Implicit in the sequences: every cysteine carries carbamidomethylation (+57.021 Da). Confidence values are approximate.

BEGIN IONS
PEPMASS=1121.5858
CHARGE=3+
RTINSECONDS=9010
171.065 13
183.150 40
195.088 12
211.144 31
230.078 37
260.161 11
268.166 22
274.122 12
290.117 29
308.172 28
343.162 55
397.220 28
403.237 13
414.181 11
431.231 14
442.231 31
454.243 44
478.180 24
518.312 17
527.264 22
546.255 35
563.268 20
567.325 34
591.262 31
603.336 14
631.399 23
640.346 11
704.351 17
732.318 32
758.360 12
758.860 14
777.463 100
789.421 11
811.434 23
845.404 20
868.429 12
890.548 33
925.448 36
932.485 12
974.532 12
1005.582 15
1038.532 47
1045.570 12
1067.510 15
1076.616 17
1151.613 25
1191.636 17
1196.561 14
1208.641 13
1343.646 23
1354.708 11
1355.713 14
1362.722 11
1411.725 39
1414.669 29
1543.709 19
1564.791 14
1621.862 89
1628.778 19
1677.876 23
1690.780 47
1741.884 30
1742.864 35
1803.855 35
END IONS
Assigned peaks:
y2 +LQ 260.161
y3 +H 397.220
y4 +G 454.243
y5 +I 567.325
y7 +PI 777.463
y8 +L 890.548
y9 +D 1005.582
y10 +A 1076.616
y11 +D 1191.636
y12 +Y 1354.708
y13 +G 1411.725
y15 +PL 1621.862
y15(2+) 811.434
b3 +AAM(ox) 290.117
b5 +MG 478.180
b6 +I 591.262
b7 +L 704.351
b14(2+) 758.360
b15 +I 1628.778
b16 +I 1741.884
b5-CH4SO 414.181
b6-CH4SO 527.264
b7-CH4SO 640.346
b15-CH4SO 1564.791
b16-CH4SO 1677.876
a6 563.268
int PLG 268.166
int IGH 308.172
int LGLM(ox) 431.231
int PIIGH 518.312
int PLGYD 546.255
b14(2+) iso1 758.860
y12 iso1 1355.713
Putative peptide: AAM(ox)MGILGLM(ox)VHEEIIPLGYDADLPIIGHLQ, probability 0.55; AAMM(ox)GILGLM(ox)VHEEIIPLGYDADLPIIGHLQ, probability 0.35
Measured neutral mass: 3361.736 Da

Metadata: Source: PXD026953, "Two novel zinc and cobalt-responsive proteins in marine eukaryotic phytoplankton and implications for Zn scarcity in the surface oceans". Sample conditions: organism: Thalassiosira pseudonana; strain: CCMP1335; material: whole cells; treatment: cobalt added (no zinc); time: log phase; medium: EDTA-buffered trace metal seawater medium. Enzymatic digestion was performed using trypsin. Source instrument: Q Exactive.